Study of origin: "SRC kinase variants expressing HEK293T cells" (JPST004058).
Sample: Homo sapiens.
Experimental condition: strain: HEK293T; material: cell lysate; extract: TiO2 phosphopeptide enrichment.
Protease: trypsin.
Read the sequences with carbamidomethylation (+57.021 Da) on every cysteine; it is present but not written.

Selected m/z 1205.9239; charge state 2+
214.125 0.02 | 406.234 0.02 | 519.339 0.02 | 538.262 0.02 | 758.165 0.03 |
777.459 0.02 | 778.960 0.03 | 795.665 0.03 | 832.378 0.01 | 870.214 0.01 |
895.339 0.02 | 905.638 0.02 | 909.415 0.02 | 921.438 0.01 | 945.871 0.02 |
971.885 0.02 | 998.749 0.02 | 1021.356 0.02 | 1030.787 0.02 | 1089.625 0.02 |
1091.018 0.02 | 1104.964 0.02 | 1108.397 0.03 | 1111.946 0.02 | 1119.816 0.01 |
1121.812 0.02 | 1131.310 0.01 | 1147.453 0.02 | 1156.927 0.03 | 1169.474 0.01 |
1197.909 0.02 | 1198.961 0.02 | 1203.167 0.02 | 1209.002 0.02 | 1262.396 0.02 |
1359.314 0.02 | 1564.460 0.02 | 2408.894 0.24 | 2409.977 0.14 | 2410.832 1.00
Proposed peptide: CDS(+79.97)EGEEDEEDMEPCLTGTK (low); CDSEGEEDEEDMEPCLTGT(+79.97)K (very low); CDSEGEEDEEDMEPCLT(+79.97)GTK (very low)
Observed mass: 2409.833 Da
Peak identities for the leading candidate:
ion	m/z
parent	2410.832
b6	758.165
parent-H3PO4^2+	1156.927
y4	406.234